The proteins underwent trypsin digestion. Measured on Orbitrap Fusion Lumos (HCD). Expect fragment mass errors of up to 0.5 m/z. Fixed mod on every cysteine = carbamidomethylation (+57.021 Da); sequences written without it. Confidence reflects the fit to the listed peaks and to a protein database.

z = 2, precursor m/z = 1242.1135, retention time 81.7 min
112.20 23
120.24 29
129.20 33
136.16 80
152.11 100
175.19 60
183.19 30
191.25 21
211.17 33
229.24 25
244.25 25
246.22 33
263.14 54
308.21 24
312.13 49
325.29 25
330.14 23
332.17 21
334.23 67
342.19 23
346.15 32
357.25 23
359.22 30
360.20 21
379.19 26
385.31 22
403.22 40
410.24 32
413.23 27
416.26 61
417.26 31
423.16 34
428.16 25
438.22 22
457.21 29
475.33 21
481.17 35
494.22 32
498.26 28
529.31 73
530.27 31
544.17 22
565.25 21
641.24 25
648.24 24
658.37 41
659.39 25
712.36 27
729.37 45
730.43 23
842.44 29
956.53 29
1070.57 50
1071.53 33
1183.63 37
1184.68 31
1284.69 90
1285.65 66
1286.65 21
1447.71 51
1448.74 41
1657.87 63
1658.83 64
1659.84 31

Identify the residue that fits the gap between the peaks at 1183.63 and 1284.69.
Subtraction gives 101.06, which matches the residue mass of threonine (T) (101.05).

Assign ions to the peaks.
* 175.19 = y1
* 246.22 = y2
* 359.22 = y3
* 416.26 = y4
* 529.31 = y5
* 658.37 = y6
* 729.37 = y7
* 842.44 = y8
* 956.53 = y9
* 1070.57 = y10
* 1183.63 = y11
* 1284.69 = y12
* 1447.71 = y13
* 1657.87 = y15
* 334.23 = b3
* 481.17 = b4
* 641.24 = b5
* 342.19 = y3-NH3
* 712.36 = y7-NH3 or b6
* 120.24 = imm(F)
* 136.16 = imm(Y)
* 530.27 = y5 iso1
* 730.43 = y7 iso1
* 1071.53 = y10 iso1
* 1184.68 = y11 iso1
* 1285.65 = y12 iso1
* 1448.74 = y13 iso1
* 1658.83 = y15 iso1

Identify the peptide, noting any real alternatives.
1) AFDM[Oxidation]CANPLYTLNNLAELGIAR (90%)

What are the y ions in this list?
y1, y2, y3, y4, y5, y6, y7, y8, y9, y10, y11, y12, y13 and y15.

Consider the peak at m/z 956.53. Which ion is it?
What appears at m/z 956.53 is y9, namely the last 9 residues (NLAELGIAR), charge 1+.

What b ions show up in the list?
b3, b4 and b5.

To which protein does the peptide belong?
PF03932 family protein CutC (cutC, P67826), residues 123 to 144.